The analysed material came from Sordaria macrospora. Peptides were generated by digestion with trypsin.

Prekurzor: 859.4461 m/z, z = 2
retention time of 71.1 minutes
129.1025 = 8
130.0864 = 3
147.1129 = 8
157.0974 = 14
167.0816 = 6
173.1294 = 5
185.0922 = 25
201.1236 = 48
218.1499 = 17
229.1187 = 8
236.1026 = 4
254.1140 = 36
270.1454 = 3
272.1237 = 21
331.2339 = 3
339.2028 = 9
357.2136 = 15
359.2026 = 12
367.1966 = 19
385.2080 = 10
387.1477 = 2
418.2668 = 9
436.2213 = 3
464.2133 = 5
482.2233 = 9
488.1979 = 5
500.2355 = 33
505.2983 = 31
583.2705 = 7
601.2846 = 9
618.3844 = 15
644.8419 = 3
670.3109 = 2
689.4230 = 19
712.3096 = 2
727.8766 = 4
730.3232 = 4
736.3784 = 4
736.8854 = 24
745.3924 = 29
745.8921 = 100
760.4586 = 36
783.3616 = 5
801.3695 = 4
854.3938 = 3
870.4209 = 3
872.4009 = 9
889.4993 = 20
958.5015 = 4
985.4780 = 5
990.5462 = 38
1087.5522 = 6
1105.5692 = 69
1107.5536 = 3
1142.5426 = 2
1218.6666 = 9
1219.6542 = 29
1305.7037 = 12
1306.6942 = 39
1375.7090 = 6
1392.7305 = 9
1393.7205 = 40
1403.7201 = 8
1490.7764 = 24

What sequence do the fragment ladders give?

Precursor neutral mass is 1716.878 Da (m/z 859.4461, charge state 2+).

With water plus a proton (19.018) as the starting point, the y ladder from the C-terminus reads:
y1 147.1129: +128.0951 = K
y2 218.1499: +71.0370 = A
y3 331.2339: +113.0840 = L/I
y4 418.2668: +87.0329 = S
y5 505.2983: +87.0315 = S
y6 618.3844: +113.0861 = L/I
y7 689.4230: +71.0386 = A
y8 760.4586: +71.0356 = A
y9 889.4993: +129.0407 = E
y10 990.5462: +101.0469 = T
y11 1105.5692: +115.0230 = D
y12 1218.6666: +113.0974 = L/I
y13 1305.7037: +87.0371 = S
y14 1392.7305: +87.0268 = S
Last y ion to MH+: 325.15 = a gap that this step does not resolve

The b series goes from the N-terminus, and its starting value is a proton (1.007):
b2 229.1187: +228.1114 = maybe D + L/I, or E + V, or M + P; order not shown
b ion 500.2355: +271.1168 = maybe D + R; order not shown

From b 229.1187, y 1392.7305 and the neutral mass: 97.04 = P

Result: <gap 228.1114>PSSLDTEAALSSLAK, incomplete where a mass is shown. Leu and Ile weigh the same, so both are written L.

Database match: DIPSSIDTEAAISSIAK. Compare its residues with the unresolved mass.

Gap 228.1114 -> DI (228.111)
Whole peptide: calculated 1716.878 Da, measured 1716.878.

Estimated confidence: 0.99
Marked peaks: 147.1129 is y1, 218.1499 is y2, 331.2339 is y3, 418.2668 is y4, 505.2983 is y5, 618.3844 is y6, 689.4230 is y7, 760.4586 is y8, 889.4993 is y9, 990.5462 is y10, 1105.5692 is y11, 1218.6666 is y12, 1305.7037 is y13, 1392.7305 is y14, 745.3924 is y15++, 229.1187 is b2, 500.2355 is b5, 129.1025 is y1-H2O, 130.0864 is y1-NH3, 644.8419 is y13-NH3++, 1375.7090 is y14-NH3, 736.8854 is y15-NH3++, 482.2233 is b5-H2O, 201.1236 is a2, 157.0974 is int(PS-CO), 167.0816 is int(PS-H2O), 185.0922 is int(PS), 254.1140 is int(PSS-H2O), 272.1237 is int(PSS), 385.2080 is int(IPSS), 601.2846 is int(PSSIDT)